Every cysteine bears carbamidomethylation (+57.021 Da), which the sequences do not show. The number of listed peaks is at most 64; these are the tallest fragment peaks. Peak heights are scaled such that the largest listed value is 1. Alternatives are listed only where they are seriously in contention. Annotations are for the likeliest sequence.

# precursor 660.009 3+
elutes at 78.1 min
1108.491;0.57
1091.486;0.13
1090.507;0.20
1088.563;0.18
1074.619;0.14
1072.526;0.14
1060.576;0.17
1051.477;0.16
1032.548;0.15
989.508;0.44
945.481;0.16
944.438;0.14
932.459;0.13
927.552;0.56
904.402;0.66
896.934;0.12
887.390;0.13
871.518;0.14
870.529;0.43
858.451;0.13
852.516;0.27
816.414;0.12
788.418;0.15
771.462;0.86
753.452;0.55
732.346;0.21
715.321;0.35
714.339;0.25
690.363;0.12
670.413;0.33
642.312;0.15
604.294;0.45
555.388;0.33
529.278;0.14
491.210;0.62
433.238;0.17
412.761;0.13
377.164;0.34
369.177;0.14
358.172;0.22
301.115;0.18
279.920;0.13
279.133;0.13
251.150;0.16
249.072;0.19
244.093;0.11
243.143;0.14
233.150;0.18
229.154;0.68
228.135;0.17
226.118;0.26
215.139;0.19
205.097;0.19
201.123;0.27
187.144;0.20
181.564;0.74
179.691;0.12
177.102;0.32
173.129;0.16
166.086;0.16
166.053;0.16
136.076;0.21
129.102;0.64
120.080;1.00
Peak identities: 249.072 y(2) | 377.164 y(3) | 491.210 y(4) | 604.294 y(5) | 732.346 y(6) | 904.402 y(8) | 1051.477 y(9) | 1108.491 y(10) | 555.388 b(5) | 670.413 b(6) | 771.462 b(7) | 870.529 b(8) | 927.552 b(9) | 1074.619 b(10) | 714.339 y(6)-H2O | 715.321 y(6)-NH3 | 753.452 b(7)-H2O | 852.516 b(8)-H2O | 989.508 prec++ | 173.129 internal TV-CO | 177.102 internal GF-CO | 187.144 internal LT-CO | 201.123 internal TV | 205.097 internal GF | 215.139 internal LT | 228.135 internal IN | 244.093 internal DQ | 301.115 internal GDQ | 358.172 internal NKD | 120.080 Imm-F
Interpretation: KLTIVDTVGFGDQINKDD
Estimated confidence: confident, 99%
Molecular formula: C86H140N22O31
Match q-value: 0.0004
Neutral mass: 1977.005 Da
Peptide ends: one end was not made by the enzyme
Residues the ladder does not order: K1-V5, G11-D12

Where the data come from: Sample from Homo sapiens. For digestion, chymotrypsin was used. Instrument: Orbitrap Eclipse; fragmentation: HCD.